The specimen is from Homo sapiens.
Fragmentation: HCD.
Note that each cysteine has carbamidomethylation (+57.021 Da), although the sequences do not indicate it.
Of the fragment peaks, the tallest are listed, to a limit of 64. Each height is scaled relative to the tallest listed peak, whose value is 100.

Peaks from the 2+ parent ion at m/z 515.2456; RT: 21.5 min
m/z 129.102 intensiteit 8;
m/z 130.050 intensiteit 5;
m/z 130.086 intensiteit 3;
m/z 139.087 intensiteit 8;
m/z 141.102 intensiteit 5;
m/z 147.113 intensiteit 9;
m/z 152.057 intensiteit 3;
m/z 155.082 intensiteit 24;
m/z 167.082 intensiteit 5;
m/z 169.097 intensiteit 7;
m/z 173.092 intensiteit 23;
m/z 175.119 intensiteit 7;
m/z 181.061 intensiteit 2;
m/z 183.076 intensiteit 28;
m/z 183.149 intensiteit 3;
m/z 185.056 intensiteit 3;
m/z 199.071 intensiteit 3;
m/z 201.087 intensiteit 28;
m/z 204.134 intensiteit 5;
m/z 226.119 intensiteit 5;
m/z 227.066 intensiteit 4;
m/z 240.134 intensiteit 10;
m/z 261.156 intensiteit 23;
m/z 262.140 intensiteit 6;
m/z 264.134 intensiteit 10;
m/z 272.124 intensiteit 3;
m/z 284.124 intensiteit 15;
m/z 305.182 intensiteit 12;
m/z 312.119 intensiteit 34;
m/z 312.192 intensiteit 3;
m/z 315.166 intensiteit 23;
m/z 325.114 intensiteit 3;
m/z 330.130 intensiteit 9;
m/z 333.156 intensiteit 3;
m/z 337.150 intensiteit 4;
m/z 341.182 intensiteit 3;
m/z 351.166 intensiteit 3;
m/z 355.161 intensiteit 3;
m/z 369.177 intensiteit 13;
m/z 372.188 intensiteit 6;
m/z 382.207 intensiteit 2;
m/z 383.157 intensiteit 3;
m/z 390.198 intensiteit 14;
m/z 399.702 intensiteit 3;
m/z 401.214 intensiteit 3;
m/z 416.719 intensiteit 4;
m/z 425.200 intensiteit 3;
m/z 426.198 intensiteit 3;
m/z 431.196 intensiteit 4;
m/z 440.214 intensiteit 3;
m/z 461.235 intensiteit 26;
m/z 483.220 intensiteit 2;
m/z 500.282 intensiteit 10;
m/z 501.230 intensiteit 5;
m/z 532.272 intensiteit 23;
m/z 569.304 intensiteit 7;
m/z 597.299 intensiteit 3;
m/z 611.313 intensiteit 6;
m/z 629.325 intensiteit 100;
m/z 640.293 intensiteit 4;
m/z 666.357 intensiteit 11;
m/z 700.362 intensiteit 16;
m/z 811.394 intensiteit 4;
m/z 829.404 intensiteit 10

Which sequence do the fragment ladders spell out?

Precursor (2+) at m/z 515.2456: neutral mass 1028.477 Da.

y series, read from the C-terminus, starting from water plus a proton (19.018):
y1 147.113: +128.095 = K
y2 204.134: +57.021 = G
y3 261.156: +57.022 = G
y4 390.198: +129.042 = E
y5 461.235: +71.037 = A
y6 532.272: +71.037 = A
y7 629.325: +97.053 = P
y8 700.362: +71.037 = A
y9 829.404: +129.042 = E
Mass difference, last y ion to MH+: 200.08 = a gap that could be A + E

From a start of one proton (1.007), the b ions read from the N-terminal end:
b2 201.087: +200.080 = a gap that could be A + E
b3 330.130: +129.043 = E
b? 640.293: +310.163 = a gap that this step does not resolve

These singly charged ions give only part of the sequence: [200.080 Da]EAPAAEGGK.

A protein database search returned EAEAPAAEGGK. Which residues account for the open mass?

EA weighs 200.080, for the gap of 200.080.
Calculated mass 1028.477 Da; observed 1028.477 Da.

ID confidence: 0.99
Labelled peaks: y1 147.113, y2 204.134, y3 261.156, y4 390.198, y5 461.235, y6 532.272, y7 629.325, y7++ 315.166, y8 700.362, y9 829.404, b2 201.087, b3 330.130, b7 640.293, y1-H2O 129.102, y1-NH3 130.086, y4-H2O 372.188, y7-H2O 611.313, y9-H2O 811.394, b2-H2O 183.076, b3-H2O 312.119, b4-H2O 383.157, a2 173.092, internal-AP-CO 141.102, internal-AP 169.097, internal-APA 240.134, internal-AEA 272.124, internal-AEAP 369.177, internal-PAAEG 426.198, internal-PAAEGG 483.220